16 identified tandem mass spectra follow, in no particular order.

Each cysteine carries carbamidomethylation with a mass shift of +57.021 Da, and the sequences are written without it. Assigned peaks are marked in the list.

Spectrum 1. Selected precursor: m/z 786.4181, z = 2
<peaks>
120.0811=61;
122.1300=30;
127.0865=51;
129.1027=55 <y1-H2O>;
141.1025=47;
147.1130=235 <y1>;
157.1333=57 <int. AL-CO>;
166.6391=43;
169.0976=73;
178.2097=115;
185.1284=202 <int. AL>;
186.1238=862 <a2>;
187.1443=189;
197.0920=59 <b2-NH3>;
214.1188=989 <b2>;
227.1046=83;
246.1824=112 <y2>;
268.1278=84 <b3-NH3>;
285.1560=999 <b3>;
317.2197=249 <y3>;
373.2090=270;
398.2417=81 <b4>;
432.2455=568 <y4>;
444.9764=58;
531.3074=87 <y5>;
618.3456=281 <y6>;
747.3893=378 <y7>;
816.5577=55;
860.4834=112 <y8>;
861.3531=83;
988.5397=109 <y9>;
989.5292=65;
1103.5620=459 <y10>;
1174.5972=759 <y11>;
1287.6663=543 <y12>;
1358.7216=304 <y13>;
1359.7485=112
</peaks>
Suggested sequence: NVALADQIESVN[Deamidated]AVK
Estimated confidence: near certain, 99%
Close rivals: none
Monoisotopic mass: 1570.8203 Da
Explained intensity: 85%
Taxon: Trichoplusia ni

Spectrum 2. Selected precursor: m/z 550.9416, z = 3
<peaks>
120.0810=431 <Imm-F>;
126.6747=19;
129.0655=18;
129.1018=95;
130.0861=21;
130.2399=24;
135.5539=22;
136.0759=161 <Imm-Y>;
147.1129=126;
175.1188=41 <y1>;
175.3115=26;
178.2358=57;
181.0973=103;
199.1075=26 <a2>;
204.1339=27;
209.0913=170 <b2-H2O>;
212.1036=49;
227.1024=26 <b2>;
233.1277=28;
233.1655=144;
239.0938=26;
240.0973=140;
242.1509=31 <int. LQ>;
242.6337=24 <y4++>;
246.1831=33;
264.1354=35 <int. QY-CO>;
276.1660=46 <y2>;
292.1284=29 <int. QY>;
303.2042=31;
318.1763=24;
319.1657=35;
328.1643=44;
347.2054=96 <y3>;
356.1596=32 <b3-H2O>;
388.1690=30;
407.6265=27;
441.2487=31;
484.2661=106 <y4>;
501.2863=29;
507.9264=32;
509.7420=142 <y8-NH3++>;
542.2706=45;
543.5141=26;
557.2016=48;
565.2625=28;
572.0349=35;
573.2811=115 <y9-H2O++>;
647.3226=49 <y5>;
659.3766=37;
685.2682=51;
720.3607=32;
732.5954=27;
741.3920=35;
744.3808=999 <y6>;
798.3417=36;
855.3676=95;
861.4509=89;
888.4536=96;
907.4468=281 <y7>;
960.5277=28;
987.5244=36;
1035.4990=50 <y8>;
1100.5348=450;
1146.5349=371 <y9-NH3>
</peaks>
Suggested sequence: EPFLQQYPYHATR selected as M+1
Estimated confidence: near certain, 99%
Close rivals: none
Monoisotopic mass: 1648.7998 Da
Explained intensity: 57%

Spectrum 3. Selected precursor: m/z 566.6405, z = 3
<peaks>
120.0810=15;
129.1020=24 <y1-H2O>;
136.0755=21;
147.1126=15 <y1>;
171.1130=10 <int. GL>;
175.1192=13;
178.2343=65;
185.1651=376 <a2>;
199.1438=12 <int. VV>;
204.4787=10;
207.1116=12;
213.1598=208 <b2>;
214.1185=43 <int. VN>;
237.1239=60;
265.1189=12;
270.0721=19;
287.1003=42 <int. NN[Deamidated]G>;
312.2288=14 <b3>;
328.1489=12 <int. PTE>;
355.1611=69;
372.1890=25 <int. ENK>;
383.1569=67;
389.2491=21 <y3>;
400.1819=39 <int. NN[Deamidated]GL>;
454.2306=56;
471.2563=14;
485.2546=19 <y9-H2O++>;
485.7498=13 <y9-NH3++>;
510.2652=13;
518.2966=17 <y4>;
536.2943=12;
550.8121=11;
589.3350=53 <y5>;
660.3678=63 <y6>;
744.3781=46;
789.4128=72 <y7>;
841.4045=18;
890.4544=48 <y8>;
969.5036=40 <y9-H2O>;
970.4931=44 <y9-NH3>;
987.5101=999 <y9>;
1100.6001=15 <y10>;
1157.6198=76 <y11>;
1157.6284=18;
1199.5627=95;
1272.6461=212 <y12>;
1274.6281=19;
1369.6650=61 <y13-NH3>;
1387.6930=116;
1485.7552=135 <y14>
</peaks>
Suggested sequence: LVVNN[Deamidated]GLPTEAAENKK
Estimated confidence: very likely, 90%
Close rivals: none
Monoisotopic mass: 1696.8996 Da
Explained intensity: 78%
Taxon: Trichoplusia ni

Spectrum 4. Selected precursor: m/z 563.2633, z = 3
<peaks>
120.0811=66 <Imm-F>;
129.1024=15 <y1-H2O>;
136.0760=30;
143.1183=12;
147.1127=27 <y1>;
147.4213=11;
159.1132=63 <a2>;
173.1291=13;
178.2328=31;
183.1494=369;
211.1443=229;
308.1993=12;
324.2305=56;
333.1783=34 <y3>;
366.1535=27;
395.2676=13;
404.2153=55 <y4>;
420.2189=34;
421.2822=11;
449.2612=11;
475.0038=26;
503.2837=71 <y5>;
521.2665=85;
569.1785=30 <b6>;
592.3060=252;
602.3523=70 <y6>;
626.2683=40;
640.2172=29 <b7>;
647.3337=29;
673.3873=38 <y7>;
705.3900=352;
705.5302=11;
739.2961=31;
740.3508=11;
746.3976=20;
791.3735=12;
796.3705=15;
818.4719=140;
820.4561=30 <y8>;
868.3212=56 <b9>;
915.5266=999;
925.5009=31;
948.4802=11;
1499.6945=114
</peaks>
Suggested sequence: SVGDGEAVEFAVVAGEK plus an aluminium ion in place of three protons (+23.958 Da), site not determined
Estimated confidence: very likely, 90%
Close rivals: none

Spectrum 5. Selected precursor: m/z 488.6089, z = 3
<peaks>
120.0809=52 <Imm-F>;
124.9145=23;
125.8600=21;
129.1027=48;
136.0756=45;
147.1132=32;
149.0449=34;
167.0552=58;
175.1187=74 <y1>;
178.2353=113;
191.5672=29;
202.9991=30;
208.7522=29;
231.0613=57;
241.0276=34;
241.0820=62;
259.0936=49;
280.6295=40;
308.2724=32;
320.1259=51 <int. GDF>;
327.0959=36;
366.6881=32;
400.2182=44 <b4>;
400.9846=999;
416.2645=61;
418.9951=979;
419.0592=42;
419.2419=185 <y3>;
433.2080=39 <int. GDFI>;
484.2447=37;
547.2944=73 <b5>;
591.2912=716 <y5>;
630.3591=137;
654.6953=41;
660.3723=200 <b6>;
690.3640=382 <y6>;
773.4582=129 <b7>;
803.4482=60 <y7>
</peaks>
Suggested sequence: VKGDFILVGDLMR selected as M+1
Estimated confidence: near certain, 99%
Close rivals: none
Monoisotopic mass: 1461.8014 Da
Explained intensity: 39%

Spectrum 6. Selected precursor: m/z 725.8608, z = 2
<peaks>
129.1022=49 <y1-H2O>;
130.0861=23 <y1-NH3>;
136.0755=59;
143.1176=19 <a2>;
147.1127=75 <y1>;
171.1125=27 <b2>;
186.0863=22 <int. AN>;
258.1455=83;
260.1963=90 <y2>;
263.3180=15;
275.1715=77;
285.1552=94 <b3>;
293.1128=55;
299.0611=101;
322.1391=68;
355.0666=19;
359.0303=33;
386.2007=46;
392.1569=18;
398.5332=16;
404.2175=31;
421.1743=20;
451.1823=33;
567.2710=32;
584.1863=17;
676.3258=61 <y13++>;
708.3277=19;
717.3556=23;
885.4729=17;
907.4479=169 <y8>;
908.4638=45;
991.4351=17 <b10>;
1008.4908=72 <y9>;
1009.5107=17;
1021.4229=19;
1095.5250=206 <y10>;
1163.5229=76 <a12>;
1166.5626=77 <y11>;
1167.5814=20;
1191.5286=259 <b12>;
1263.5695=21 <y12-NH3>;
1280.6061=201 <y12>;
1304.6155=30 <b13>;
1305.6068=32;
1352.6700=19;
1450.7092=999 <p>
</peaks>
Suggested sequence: VANASTPAEQAELK and a sodium ion in place of a proton (+21.982 Da), position not fixed by the fragments
Estimated confidence: very likely, 90%
Close rivals: none

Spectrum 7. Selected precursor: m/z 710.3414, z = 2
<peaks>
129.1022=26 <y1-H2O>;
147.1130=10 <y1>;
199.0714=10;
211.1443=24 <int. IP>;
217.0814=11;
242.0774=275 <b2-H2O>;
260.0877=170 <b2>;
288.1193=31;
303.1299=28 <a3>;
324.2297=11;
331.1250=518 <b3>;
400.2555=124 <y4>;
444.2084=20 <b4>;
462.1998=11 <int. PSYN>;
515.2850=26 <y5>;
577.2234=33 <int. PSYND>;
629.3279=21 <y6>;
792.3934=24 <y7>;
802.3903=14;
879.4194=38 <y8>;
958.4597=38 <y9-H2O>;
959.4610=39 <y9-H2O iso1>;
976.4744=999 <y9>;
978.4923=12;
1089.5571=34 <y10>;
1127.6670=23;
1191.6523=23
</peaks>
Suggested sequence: [Carbamyl]-SEAIPSYNDGPVK
Estimated confidence: very likely, 90%
Close rivals: none
Monoisotopic mass: 1418.6678 Da
Explained intensity: 95%
Taxon: Trichoplusia ni

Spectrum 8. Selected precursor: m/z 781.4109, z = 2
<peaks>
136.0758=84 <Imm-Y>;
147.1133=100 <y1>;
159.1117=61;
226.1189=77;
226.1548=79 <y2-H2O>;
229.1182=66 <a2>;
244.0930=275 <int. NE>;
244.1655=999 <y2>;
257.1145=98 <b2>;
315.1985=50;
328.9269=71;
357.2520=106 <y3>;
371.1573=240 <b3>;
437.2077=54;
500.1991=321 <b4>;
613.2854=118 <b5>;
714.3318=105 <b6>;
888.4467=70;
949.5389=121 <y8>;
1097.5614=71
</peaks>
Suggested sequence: [Formyl]-DINELTQSIYIPK
Estimated confidence: very likely, 90%
Close rivals: none
Monoisotopic mass: 1560.8035 Da
Explained intensity: 86%

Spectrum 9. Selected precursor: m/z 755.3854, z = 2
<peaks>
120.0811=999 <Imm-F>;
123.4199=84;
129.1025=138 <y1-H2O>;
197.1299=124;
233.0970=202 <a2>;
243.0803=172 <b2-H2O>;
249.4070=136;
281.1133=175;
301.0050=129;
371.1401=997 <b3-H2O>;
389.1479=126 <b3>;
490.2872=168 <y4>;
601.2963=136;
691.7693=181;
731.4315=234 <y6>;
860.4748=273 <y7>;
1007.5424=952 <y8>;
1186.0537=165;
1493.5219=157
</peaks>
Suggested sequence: EMQLFELQTEIK selected as M+1
Estimated confidence: very likely, 90%
Close rivals: none
Monoisotopic mass: 1507.7592 Da
Explained intensity: 77%
Taxon: Trichoplusia ni

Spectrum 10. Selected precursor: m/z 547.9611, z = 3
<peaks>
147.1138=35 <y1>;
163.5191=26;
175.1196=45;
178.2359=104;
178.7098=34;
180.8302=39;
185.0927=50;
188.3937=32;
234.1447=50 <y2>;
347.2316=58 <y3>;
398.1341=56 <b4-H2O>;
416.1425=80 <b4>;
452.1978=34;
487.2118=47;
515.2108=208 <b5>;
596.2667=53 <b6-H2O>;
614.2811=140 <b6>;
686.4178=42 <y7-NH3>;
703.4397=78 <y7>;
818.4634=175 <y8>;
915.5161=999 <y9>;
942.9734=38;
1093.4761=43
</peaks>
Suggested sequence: N[Deamidated]GQDVVLPDGSLVLSK
Estimated confidence: very likely, 95%
Close rivals: none
Monoisotopic mass: 1640.8621 Da
Explained intensity: 80%
Taxon: Trichoplusia ni

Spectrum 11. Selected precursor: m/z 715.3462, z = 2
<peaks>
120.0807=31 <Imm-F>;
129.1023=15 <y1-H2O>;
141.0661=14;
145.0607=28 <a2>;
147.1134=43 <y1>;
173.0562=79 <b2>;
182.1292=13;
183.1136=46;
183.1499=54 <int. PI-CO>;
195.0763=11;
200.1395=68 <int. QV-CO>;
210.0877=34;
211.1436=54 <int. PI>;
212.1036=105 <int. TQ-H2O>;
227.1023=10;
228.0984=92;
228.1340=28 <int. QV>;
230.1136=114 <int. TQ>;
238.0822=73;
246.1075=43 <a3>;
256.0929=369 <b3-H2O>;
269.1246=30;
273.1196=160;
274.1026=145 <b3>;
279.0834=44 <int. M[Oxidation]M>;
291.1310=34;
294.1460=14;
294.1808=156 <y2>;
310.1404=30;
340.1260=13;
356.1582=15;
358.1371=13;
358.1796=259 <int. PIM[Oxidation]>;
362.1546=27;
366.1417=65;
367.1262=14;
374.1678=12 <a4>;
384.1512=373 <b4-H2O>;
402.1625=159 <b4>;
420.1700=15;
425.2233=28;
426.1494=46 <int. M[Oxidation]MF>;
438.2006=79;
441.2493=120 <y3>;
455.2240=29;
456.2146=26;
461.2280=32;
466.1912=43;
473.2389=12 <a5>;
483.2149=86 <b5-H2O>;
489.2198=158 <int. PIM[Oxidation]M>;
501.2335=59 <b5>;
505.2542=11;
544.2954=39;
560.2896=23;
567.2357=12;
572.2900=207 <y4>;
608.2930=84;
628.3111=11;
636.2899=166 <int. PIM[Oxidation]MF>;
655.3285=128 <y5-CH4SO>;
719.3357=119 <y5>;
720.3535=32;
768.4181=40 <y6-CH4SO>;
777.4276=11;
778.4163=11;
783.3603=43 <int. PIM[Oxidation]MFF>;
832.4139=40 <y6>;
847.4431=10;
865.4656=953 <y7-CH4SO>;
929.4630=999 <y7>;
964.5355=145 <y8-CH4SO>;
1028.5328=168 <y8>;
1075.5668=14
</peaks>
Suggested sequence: DGTQVPIM[Oxidation]MFFK
Estimated confidence: near certain, 98%
Close rivals: none
Monoisotopic mass: 1428.6781 Da
Explained intensity: 82%
Cleavage: one end was not made by the enzyme

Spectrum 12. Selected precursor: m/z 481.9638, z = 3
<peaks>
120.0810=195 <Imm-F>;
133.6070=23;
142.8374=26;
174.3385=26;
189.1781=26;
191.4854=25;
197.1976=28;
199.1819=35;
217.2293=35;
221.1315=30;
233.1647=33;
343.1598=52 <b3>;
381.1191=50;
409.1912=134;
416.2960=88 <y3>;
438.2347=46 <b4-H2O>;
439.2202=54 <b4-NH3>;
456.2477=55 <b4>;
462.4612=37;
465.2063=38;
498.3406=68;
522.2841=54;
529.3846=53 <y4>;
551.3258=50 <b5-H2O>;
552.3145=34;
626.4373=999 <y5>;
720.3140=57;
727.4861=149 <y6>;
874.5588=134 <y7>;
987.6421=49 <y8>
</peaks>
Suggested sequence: QDVLLFTPILRK selected as M+1
Estimated confidence: near certain, 99%
Close rivals: none
Monoisotopic mass: 1441.8657 Da
Explained intensity: 72%
Taxon: Trichoplusia ni

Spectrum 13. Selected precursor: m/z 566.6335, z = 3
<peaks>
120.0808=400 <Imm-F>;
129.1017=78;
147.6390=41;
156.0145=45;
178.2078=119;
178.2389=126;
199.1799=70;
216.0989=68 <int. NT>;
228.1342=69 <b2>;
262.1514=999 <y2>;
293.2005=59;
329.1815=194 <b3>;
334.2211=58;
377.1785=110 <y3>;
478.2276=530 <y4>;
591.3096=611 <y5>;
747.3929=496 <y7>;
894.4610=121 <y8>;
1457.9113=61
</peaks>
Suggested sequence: LNTLFSQFGVITN[Deamidated]SR
Estimated confidence: near certain, 99%
Close rivals: none
Monoisotopic mass: 1696.8784 Da
Explained intensity: 85%
Taxon: Trichoplusia ni

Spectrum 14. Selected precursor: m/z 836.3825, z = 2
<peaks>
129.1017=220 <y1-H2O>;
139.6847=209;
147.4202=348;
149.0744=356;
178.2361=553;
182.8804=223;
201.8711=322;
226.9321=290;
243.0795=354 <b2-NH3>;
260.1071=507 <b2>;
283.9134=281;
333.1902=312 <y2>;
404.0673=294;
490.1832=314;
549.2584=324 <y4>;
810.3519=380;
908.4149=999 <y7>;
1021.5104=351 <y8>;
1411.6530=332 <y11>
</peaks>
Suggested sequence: MQENFIVMESEWK selected as M+1
Estimated confidence: very likely, 90%
Close rivals: none
Monoisotopic mass: 1669.7480 Da
Explained intensity: 49%
Taxon: Trichoplusia ni

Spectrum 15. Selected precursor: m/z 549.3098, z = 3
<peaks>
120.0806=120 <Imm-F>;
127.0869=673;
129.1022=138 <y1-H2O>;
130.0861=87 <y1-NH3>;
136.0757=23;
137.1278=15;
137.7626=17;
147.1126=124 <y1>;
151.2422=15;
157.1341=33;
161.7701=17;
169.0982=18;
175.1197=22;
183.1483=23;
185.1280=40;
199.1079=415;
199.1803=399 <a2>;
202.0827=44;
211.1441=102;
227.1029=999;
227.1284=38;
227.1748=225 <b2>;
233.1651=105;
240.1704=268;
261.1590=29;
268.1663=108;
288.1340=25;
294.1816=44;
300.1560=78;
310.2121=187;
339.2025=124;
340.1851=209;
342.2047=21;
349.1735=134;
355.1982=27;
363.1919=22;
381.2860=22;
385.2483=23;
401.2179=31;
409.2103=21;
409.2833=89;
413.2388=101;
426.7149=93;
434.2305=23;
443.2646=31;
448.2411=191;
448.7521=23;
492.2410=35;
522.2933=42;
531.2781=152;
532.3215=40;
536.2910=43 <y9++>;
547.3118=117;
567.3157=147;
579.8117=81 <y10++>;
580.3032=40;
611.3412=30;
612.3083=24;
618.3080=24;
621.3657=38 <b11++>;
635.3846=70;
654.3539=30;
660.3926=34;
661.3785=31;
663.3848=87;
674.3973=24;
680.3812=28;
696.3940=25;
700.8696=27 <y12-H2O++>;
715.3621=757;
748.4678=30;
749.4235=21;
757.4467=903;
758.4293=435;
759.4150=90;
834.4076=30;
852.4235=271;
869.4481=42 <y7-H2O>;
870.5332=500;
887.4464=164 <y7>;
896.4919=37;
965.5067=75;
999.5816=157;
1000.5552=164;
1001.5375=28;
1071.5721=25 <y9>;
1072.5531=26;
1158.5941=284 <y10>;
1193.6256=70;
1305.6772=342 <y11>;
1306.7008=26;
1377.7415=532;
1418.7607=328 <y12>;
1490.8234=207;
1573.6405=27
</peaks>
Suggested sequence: IIIFSAIEPEKQEK selected as M+1
Estimated confidence: very likely, 90%
Close rivals: none
Monoisotopic mass: 1643.9134 Da
Explained intensity: 20%
Taxon: Trichoplusia ni

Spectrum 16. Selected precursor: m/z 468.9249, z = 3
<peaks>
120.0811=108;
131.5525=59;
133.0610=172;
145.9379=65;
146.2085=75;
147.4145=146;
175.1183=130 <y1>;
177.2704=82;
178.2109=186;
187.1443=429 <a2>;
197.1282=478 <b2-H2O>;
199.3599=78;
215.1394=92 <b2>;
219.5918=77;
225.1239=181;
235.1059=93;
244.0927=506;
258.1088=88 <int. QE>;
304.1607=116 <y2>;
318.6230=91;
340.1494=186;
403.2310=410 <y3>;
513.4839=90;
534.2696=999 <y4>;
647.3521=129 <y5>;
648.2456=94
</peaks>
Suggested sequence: TLQELATLMVER selected as M+1
Estimated confidence: near certain, 99%
Close rivals: none
Monoisotopic mass: 1402.7490 Da
Explained intensity: 56%
Taxon: Trichoplusia ni

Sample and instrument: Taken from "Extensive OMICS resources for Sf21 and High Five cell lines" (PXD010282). Species in the dataset: Spodoptera frugiperda and Trichoplusia ni. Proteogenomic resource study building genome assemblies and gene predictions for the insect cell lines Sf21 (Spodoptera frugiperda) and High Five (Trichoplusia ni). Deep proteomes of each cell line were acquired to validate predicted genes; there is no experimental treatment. Digest: trypsin. Charge deconvolution was applied to those fragments whose charge was readable.